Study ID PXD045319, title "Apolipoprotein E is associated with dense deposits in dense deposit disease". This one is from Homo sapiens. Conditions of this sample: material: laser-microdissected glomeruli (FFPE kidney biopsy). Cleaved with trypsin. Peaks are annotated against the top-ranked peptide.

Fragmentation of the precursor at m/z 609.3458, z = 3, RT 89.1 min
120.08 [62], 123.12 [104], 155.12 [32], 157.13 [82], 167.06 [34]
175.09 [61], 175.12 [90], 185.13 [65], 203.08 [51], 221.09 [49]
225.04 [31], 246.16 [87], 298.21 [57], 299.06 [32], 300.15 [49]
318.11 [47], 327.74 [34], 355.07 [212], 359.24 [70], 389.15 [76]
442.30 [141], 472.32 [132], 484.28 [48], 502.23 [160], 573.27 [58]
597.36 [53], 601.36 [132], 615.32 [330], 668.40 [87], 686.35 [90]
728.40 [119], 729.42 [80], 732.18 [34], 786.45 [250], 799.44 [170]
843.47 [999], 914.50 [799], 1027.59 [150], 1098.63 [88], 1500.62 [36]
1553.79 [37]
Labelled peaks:
175.12 → y1 +R
246.16 → y2 +A
359.24 → y3 +L
472.32 → y4 +L
601.36 → y5 +E
729.42 → y6 +Q
786.45 → y7 +G
843.47 → y8 +G
914.50 → y9 +A
1027.59 → y10 +I
1098.63 → y11 +A
203.08 → b2 +MA
318.11 → b3 +D
389.15 → b4 +A
502.23 → b5 +I
615.32 → b6 +I
728.40 → b7 +L
799.44 → b8 +A
597.36 → y12-H2O^2
175.09 → a2
157.13 → int. AI-CO
185.13 → int. AI
298.21 → int. AII
300.15 → int. DAI
484.28 → int. QELL
Sequence: MADAIILAIAGGQELLAR
ID confidence: 0.99
Other candidates: none
Elemental formula: C80H140N22O24S
Theoretical neutral mass: 1825.0132 Da
Protein's organism: Homo sapiens
Order taken from the database: M1-A2